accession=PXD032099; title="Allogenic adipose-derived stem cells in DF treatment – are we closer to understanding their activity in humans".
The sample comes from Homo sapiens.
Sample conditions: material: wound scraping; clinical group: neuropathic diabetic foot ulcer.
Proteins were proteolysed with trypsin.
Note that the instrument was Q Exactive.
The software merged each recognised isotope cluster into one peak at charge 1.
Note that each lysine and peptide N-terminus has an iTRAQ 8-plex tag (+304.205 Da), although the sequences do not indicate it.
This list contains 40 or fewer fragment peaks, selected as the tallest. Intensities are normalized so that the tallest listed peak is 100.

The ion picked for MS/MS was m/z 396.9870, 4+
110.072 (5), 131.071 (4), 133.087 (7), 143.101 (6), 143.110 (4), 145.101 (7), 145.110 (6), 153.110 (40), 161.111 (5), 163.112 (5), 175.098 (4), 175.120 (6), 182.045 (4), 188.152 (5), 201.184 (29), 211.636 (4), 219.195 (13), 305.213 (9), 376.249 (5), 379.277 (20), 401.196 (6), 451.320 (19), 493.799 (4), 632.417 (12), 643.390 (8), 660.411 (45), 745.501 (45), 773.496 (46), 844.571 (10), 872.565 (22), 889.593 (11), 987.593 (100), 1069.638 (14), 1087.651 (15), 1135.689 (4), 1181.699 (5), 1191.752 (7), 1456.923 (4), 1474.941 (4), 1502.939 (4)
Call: RAQLVDM(+15.99)K
Conf.: 99%
Mods: oxidation on M7
Chemical formula: C54[13C]14H121N19[15N]2O19S
Monoisotopic mass: 1583.9279 Da
Precursor error: -5.7 ppm
Intensity explained: 55%
Cleavages seen: 5 of 7
Observed mass: 1583.919 Da
What each peak is: cleaved tag 305.213; y1 451.320; a3 632.417; b3-NH3 643.390; b3 660.411; a4 745.501; b4 773.496; a5 844.571; b5 872.565; b6 987.593